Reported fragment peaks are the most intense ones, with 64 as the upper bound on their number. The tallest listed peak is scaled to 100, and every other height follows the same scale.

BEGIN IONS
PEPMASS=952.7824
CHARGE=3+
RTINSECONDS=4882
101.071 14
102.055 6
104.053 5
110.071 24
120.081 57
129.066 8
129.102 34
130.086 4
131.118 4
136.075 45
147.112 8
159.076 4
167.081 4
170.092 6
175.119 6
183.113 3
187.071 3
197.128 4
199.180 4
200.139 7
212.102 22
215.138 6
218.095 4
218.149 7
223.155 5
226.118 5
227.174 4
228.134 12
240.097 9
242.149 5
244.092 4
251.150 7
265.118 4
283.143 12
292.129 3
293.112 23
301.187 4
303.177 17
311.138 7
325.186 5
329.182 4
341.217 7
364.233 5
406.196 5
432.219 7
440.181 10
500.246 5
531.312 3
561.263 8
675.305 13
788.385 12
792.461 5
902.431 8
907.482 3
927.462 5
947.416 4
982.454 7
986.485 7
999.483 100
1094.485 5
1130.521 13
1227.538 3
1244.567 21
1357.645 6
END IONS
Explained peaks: 101.071 [immonium Q], 102.055 [immonium E], 104.053 [immonium M], 120.081 [immonium F], 136.075 [immonium Y], 159.076 [internal SA], 175.119 [y1], 199.180 [internal IL-CO], 200.139 [internal LN-CO], 212.102 [internal PN], 227.174 [internal IL], 228.134 [internal LN], 244.092 [internal DQ], 265.118 [internal YE-CO], 283.143 [internal FY-CO], 293.112 [internal YE], 303.177 [y2], 311.138 [internal FY], 325.186 [internal PNL], 341.217 [internal ILN], 406.196 [internal YEI], 432.219 [y3], 440.181 [internal FYE], 500.246 [y8++], 561.263 [y4], 675.305 [y5], 788.385 [y6], 902.431 [y7], 947.416 [b8], 982.454 [y8-NH3], 999.483 [y8], 1094.485 [b9], 1130.521 [y9], 1227.538 [y10-NH3], 1244.567 [y10], 1357.645 [y11]
Sequence: FNK(fo)DQQSAFYEILNMPNLNEEQR [toss-up]; alternatively (fo)-FNKDQQSAFYEILNMPNLNEEQR [long shot]
The doubt is over which residue is modified.
Neutral mass: 2855.325 Da

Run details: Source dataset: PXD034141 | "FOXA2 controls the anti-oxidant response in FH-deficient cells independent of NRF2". Sample from Mus musculus. The digest was prepared with trypsin. Peptides were fragmented with HCD and the spectra were recorded on Q Exactive HF.